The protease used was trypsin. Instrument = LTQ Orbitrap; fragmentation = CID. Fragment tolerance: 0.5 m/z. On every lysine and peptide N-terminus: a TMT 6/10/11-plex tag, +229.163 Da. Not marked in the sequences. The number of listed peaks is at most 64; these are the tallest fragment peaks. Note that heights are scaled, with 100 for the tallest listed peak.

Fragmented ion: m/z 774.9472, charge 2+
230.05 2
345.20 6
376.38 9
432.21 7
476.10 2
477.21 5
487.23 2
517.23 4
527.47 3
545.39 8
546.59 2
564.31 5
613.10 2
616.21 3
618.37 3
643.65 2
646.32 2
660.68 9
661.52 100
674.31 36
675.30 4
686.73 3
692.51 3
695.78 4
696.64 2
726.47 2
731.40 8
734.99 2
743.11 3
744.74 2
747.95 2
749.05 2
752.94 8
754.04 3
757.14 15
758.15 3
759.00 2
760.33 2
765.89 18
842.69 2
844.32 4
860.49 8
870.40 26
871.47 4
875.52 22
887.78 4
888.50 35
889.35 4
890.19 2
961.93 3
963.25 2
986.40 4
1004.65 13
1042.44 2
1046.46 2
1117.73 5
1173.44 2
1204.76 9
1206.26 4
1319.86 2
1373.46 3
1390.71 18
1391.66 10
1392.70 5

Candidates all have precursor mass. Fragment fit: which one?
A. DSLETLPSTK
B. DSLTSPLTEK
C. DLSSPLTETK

Answer: A, DSLETLPSTK. Matched b and y ions per candidate: 14 for A, 9 for B and 9 for C.

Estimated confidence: 99%
Peak assignments:
  376.38 y1
  477.21 y2
  564.31 y3
  661.52 y4
  875.52 y6
  1004.65 y7
  1117.73 y8
  1204.76 y9
  345.20 b1
  432.21 b2
  545.39 b3
  674.31 b4
  888.50 b6
  1173.44 b9
  527.47 b3-H2O
  870.40 b6-H2O
  517.23 a3
  646.32 a4
  860.49 a6
  765.89 p-H2O^2+
  546.59 b3 iso1
  675.30 b4 iso1
  871.47 b6-H2O iso1
  889.35 b6 iso1